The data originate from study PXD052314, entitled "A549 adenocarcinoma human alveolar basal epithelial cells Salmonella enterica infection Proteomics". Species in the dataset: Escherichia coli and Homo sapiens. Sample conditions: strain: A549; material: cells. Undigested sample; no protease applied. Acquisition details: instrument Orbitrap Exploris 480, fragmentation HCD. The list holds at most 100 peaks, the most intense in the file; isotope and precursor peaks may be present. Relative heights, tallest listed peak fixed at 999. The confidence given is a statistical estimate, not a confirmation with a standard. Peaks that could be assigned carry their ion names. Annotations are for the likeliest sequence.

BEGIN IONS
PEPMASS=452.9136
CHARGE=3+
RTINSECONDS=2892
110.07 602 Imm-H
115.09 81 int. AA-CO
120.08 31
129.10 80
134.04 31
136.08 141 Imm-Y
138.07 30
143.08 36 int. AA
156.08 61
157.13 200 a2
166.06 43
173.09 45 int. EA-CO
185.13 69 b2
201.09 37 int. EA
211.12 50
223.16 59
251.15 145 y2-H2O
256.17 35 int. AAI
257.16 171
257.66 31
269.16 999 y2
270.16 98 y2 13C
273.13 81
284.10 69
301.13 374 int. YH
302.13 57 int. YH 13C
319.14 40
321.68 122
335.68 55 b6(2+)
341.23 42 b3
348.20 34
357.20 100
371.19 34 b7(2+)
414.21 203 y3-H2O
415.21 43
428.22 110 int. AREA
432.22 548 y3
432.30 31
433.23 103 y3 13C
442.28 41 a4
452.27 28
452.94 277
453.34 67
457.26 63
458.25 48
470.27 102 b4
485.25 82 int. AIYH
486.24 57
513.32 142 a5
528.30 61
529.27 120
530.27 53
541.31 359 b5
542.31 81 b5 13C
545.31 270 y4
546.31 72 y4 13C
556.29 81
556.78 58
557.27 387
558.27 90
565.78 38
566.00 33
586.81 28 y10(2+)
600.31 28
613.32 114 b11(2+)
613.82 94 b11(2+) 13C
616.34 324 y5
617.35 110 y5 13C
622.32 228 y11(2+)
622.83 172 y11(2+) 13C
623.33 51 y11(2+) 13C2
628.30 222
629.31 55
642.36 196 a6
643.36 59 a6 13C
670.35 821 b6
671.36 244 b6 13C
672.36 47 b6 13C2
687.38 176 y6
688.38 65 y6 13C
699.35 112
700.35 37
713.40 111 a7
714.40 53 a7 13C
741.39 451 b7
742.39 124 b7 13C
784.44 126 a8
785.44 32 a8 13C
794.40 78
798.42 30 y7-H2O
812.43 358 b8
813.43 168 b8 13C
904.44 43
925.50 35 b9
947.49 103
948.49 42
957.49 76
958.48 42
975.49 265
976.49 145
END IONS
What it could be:
- IAREAEAAIYHL - confident
Protein match: Pyruvate kinase PKM (PKM, P14618)
Residues: 381-392
Order taken from the database: none